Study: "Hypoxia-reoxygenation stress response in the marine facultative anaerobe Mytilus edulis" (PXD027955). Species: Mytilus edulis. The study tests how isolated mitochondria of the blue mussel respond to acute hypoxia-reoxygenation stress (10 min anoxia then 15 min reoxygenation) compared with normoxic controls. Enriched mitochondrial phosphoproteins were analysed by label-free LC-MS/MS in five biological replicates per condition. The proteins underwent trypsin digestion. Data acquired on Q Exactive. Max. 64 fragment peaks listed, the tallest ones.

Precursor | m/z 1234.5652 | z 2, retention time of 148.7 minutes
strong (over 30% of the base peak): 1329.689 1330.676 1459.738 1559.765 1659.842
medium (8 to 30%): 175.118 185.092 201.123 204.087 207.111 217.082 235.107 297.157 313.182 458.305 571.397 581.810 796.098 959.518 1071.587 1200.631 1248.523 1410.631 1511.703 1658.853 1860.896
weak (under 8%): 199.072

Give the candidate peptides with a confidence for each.
SFEDESDVTEEEIEEELGIIR (confidence 99%)

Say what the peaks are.
| m/z | ion |
|---|---|
| 175.118 | y1 |
| 199.072 | int ES-H2O |
| 201.123 | int VT |
| 207.111 | a2 |
| 217.082 | int ES |
| 235.107 | b2 |
| 458.305 | y4 |
| 571.397 | y5 |
| 1071.587 | y9 |
| 1200.631 | y10 |
| 1329.689 | y11 |
| 1559.765 | y13 |
| 1658.853 | y14 |
| 1860.896 | y16 |

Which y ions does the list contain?
y1, y4, y5, y9, y10, y11, y13, y14 and y16.

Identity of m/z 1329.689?
At m/z 1329.689: y11, corresponding to the last 11 residues (EEIEEELGIIR), charge 1+.

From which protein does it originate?
Signal recognition particle subunit SRP72 (MEDL_68478, A0A8S3VH05), residues 203 to 223.

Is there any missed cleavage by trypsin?
It has none.